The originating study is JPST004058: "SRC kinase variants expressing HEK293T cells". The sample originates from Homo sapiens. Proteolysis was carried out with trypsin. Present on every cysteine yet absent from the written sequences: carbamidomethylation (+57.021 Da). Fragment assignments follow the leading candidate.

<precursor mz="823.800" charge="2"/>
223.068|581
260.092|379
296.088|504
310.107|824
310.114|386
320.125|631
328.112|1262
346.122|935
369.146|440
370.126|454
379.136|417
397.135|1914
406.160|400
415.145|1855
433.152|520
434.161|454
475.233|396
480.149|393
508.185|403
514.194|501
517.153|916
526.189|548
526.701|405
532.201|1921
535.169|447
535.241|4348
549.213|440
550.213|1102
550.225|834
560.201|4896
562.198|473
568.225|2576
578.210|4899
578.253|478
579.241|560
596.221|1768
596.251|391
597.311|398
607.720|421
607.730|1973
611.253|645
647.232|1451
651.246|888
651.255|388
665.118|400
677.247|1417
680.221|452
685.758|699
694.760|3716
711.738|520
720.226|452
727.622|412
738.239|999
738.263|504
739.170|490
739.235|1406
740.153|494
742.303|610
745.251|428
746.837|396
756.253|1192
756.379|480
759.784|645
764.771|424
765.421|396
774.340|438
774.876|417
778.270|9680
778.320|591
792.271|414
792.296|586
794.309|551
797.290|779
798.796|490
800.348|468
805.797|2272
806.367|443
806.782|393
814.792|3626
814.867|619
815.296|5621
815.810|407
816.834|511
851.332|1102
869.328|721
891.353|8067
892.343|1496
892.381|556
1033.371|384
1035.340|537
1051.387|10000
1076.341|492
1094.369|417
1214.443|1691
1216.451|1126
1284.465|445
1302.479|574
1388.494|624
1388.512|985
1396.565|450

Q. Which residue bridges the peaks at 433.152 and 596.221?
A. Taking the difference yields 163.069, in agreement with tyrosine (Y), residue mass 163.063.

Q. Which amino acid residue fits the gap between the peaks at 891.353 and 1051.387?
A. Between the peaks lies a gap of 160.034, matching cysteine (C) with carbamidomethylation, for which the residue mass is 160.031.

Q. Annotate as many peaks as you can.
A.
328.112 → b3-H2O
346.122 → b3
415.145 → b4-H2O
433.152 → b4
517.153 → int(CLY(+79.97))
526.189 → y8^2+
535.241 → y5
568.225 → a5
578.210 → b5-H2O
596.221 → b5
607.730 → y9^2+
651.246 → y10^2+
680.221 → int(YCLY(+79.97))
685.758 → y11-H2O^2+
694.760 → y11^2+
738.239 → b6-H2O
756.253 → b6
778.270 → y6
814.792 → p-H2O^2+
815.296 → p-NH3^2+
851.332 → b7-H2O
869.328 → b7
891.353 → y7
1033.371 → y8-H2O
1051.387 → y8
1094.369 → b8-H2O
1214.443 → y9
1284.465 → y10-NH3
1388.512 → y11

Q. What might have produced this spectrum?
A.
1. EESSYCLY(+79.97)DSADK	0.99

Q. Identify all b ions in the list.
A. b3, b4, b5, b6 and b7.